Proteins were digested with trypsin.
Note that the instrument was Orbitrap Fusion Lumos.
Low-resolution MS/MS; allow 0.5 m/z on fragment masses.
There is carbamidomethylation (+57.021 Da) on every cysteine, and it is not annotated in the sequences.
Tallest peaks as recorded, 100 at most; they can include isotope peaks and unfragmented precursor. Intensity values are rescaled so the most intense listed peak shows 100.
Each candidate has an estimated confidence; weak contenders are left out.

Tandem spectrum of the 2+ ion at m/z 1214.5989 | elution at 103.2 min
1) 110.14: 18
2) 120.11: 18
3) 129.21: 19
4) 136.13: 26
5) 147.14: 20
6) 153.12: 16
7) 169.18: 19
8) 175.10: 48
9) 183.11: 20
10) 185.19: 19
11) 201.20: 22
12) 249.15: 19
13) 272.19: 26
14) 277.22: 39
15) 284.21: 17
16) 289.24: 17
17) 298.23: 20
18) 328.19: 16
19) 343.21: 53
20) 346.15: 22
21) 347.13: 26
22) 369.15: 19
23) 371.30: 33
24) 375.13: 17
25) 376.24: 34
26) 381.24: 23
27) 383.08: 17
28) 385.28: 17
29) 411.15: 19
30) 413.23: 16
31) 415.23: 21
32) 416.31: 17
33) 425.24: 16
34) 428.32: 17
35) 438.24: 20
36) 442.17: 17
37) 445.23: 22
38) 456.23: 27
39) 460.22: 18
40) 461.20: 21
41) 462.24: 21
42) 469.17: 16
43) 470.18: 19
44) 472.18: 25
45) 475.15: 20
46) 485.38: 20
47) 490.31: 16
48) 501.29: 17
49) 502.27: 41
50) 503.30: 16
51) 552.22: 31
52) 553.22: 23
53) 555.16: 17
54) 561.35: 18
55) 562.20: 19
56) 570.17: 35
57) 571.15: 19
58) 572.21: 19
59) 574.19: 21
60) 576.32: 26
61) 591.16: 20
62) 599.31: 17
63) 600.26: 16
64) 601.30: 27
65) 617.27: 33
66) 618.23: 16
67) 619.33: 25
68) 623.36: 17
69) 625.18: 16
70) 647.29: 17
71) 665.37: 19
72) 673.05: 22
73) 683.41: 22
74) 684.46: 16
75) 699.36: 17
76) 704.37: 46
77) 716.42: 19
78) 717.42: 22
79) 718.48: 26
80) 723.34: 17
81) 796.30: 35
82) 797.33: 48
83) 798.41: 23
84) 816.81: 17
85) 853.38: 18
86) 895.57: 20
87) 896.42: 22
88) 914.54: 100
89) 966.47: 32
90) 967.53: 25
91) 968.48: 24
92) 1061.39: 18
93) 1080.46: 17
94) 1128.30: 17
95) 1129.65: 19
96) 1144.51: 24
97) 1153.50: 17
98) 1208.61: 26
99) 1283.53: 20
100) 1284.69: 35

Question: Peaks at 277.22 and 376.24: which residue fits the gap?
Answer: The step is 99.02; valine (V) has residue mass 99.07 and matches it.

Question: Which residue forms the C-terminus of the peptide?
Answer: Arginine, symbol R.

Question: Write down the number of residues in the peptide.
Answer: 21 amino acid residues.

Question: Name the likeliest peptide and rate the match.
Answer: LYVAGDVFQNIFM[Oxidation]PISDNVNR
Est. probability: 99%

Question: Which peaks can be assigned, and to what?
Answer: y_1 at 175.10 | y_2 at 289.24 | y_4 at 502.27 | y_5 at 617.27 | y_6 at 704.37 | y_8 at 914.54 | y_9 at 1061.39 | y_10 at 1208.61 | b_2 at 277.22 | b_3 at 376.24 | b_6 at 619.33 | y_2-NH3 at 272.19 | y_5-H2O at 599.31 | b_6-H2O at 601.30 | a_2 at 249.15 | b_7 or y_12++ at 718.48 | F immonium at 120.11 | Y immonium at 136.13 | y_4 iso1 at 503.30 | y_5 iso1 at 618.23

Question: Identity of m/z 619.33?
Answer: m/z 619.33 = b_6; the first 6 residues (LYVAGD), charge 1+.

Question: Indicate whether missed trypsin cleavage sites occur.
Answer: None present.